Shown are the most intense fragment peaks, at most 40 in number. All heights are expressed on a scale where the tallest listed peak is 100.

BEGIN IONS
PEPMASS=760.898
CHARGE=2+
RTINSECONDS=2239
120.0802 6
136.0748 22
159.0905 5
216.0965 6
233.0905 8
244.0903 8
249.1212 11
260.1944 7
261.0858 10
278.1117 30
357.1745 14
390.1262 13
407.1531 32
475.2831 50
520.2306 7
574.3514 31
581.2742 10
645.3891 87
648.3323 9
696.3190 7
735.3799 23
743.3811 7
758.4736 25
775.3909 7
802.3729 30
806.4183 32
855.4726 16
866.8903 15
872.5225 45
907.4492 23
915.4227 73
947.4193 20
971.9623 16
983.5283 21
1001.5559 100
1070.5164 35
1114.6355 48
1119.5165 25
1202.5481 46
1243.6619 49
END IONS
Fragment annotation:
260.1944 → y2
475.2831 → y4
574.3514 → y5
645.3891 → y6
758.4736 → y7
872.5225 → y8
1001.5559 → y9
1114.6355 → y10
278.1117 → b2
407.1531 → b3
520.2306 → b4
261.0858 → b2-NH3
390.1262 → b3-NH3
216.0965 → int. SQ
244.0903 → int. NE
357.1745 → int. NEL
136.0748 → immonium Y
First choice: YNELENIAVSQLK (very high)
Chemical formula: C67H109N17O23
Theoretical neutral mass: 1519.7882 Da
Explained intensity: 52%
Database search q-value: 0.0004
Observed mass: 1519.781 Da

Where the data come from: The sample was sourced from Polytomella sp. SAG 198.80. Total cell proteins stacked in 12% SDS-PAGE, in-gel trypsin digestion; nanoLC-MS/MS on Ultimate 3000 RSLCnano with C18 column (80 min gradient) and Q Exactive HF; label-free MS1 quantification. Conditions of this sample: strain: SAG 198.80; material: cells; medium: HAP medium with acetate (1 gC/L); time: exponential growth phase. Digestion was done with trypsin. Instrument for these spectra: Q Exactive HF.